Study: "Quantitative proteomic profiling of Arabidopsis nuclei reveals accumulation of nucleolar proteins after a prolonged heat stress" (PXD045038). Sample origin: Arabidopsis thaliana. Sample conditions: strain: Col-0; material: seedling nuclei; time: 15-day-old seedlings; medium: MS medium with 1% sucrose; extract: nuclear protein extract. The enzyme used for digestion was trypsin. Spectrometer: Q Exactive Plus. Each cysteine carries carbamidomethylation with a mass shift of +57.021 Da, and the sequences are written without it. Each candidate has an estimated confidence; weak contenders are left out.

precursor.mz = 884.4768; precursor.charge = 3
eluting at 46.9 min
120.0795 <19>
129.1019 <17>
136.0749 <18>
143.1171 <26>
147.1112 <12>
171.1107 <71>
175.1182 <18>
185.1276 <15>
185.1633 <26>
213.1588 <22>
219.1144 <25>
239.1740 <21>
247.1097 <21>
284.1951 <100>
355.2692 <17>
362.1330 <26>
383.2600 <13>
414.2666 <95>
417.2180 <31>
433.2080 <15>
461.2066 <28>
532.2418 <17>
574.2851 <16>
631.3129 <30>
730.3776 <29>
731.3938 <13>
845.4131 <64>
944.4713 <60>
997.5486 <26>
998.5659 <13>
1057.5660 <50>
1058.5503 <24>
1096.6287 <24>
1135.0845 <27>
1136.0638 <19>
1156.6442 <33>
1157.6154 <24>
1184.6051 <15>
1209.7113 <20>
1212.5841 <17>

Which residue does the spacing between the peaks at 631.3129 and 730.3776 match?
The gap is 99.0647, which matches valine (V), residue mass 99.0684.

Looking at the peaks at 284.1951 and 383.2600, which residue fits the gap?
Spacing 99.0649 -> valine (V), residue mass 99.0684.

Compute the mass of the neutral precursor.
Result 2650.409 Da; calc: (m/z − 1.00728) × 3.

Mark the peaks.
175.1182 y1 +R, 417.2180 y3 +QN, 532.2418 y4 +D, 631.3129 y5 +V, 730.3776 y6 +V, 845.4131 y7 +D, 944.4713 y8 +V, 1057.5660 y9 +I, 1156.6442 y10 +V, 1135.0845 y20++, 1184.6051 y21++ +V, 171.1107 b2 +VA, 284.1951 b3 +L, 383.2600 b4 +V, 143.1171 a2, 355.2692 a4, 185.1276 int(AL), 185.1633 int(LV-CO), 213.1588 int(LV), 136.0749 imm(Y)

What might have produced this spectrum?
VALVNYGEDHGKLVVIVDVVDQNR
Chance of being right: 99%

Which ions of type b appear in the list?
b2, b3 and b4.

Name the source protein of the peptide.
Large ribosomal subunit protein eL14y (RPL14B, Q9T043), residues 12 to 35 (shared; other genes: 1).

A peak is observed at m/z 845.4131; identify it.
The ion y7 gives the peak at m/z 845.4131; it corresponds to the last 7 residues (DVVDQNR), charge 1+.

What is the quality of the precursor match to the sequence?
Theoretical m/z = 884.4766, thus error = +0.3 ppm.